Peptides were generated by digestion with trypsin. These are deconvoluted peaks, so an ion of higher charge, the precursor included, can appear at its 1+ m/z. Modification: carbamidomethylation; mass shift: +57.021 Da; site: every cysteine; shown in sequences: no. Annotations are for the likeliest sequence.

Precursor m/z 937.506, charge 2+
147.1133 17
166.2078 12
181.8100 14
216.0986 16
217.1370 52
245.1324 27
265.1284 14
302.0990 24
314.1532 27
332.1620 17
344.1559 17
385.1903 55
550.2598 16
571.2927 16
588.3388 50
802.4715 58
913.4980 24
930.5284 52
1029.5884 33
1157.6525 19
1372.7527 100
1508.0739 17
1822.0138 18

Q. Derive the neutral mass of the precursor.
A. Multiplying (m/z − 1.00728) by 2 gives a neutral mass of 1872.997 Da.

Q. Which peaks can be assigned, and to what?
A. 1372.7527 y12, 802.4715 y7, 385.1903 b4-H2O, 930.5284 y8, 217.1370 a2, 588.3388 y5, 1029.5884 y9, 314.1532 b3-H2O, 245.1324 b2, 913.4980 y8-NH3, 1157.6525 y10, 344.1559 internal SQQ, 147.1133 y1, 332.1620 b3, 571.2927 b6-H2O, 216.0986 internal SQ

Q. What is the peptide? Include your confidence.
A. MLSAVSQQVQTIQEALK
Confidence: 99%